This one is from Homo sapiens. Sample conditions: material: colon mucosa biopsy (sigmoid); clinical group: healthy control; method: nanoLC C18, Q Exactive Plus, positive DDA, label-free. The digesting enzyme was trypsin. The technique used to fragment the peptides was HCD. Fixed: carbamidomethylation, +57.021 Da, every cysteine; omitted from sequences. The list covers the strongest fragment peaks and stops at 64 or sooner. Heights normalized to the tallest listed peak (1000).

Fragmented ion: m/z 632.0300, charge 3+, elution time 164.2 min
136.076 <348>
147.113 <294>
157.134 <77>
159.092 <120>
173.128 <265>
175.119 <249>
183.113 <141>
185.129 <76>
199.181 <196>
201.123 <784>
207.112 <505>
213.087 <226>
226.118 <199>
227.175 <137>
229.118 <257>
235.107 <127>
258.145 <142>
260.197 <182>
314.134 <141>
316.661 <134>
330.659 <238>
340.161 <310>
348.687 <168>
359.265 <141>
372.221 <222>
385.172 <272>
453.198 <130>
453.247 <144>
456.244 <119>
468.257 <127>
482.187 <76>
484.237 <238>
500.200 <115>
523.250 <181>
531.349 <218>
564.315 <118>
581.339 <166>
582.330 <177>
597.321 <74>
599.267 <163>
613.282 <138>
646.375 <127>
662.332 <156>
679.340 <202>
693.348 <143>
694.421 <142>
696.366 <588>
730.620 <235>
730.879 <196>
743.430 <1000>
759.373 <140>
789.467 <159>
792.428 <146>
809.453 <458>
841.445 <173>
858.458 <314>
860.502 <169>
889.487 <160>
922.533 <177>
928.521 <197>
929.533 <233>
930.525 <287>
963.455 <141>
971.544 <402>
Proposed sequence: DIKPQNLLLDPDTAVLK via the M+1 peak
Probability correct: 0.90
PTMs: none
Calculated mass: 1892.0619 Da
Matched intensity: 57%
Organism: Homo sapiens
Fragment matches:
y1+: 147.113
int LL-CO: 199.181
a2+: 201.123
int DP: 213.087
int PQ: 226.118
int LL: 227.175
b2+: 229.118
y2+: 260.197
int PDT: 314.134
int PQN: 340.161
b6++: 348.687
y3+: 359.265
y7++: 372.221
int PDTA: 385.172
int PQNL: 453.247
int KPQN: 468.257
int PDTAV: 484.237
y5+: 531.349
b5-H2O+: 564.315
b5+: 582.330
int PDTAVL: 597.321
y6+: 646.375
b6-NH3+: 679.340
b6+: 696.366
y7+: 743.430
b7-NH3+: 792.428
b7+: 809.453
y8+: 858.458
b8+: 922.533
y9+: 971.544